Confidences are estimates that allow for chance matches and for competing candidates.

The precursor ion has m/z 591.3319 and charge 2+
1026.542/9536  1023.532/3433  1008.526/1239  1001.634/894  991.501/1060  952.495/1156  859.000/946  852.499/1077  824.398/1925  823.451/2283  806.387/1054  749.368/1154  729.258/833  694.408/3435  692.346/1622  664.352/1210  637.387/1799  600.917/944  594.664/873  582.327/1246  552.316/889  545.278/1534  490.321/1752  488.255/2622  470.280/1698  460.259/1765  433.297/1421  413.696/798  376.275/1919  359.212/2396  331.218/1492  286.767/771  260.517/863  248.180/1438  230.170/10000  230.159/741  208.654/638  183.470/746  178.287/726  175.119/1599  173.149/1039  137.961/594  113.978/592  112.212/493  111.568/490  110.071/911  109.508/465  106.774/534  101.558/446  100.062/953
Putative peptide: [TMT6plex]-EEGFGGK[TMT6plex]
Confidence: 0.99
PTMs: a TMT 6/10/11-plex tag on the N-terminus and a TMT 6/10/11-plex tag on K7
Calculated monoisotopic mass: 1180.6494 Da
Matched intensity: 48%
Cleavages seen: 6 of 6
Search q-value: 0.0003
Order not shown by the fragments: none
Fragment assignments:
1026.542/9536[unknown]  1023.532/3433[unknown]  1008.526/1239[unknown]  1001.634/894[unknown]  991.501/1060[unknown]  952.495/1156[unknown]  859.000/946[unknown]  852.499/1077[unknown]  824.398/1925[unknown]  823.451/2283[y6]  806.387/1054[b6]  749.368/1154[b5]  729.258/833[unknown]  694.408/3435[y5]  692.346/1622[b4]  664.352/1210[a4]  637.387/1799[y4]  600.917/944[unknown]  594.664/873[unknown]  582.327/1246[precursor-H2O²⁺]  552.316/889[unknown]  545.278/1534[b3]  490.321/1752[y3]  488.255/2622[b2]  470.280/1698[unknown]  460.259/1765[a2]  433.297/1421[y2]  413.696/798[unknown]  376.275/1919[y1]  359.212/2396[b1]  331.218/1492[a1]  286.767/771[unknown]  260.517/863[unknown]  248.180/1438[unknown]  230.170/10000[cleaved tag]  230.159/741[unknown]  208.654/638[unknown]  183.470/746[unknown]  178.287/726[unknown]  175.119/1599[unknown]  173.149/1039[unknown]  137.961/594[unknown]  113.978/592[unknown]  112.212/493[unknown]  111.568/490[unknown]  110.071/911[unknown]  109.508/465[unknown]  106.774/534[unknown]  101.558/446[unknown]  100.062/953[unknown]

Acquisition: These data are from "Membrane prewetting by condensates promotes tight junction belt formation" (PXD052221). Sample from Canis lupus familiaris. Conditions of this sample: strain: MDCK-II. The proteins had been digested by trypsin. Spectrometer: Orbitrap Fusion Lumos.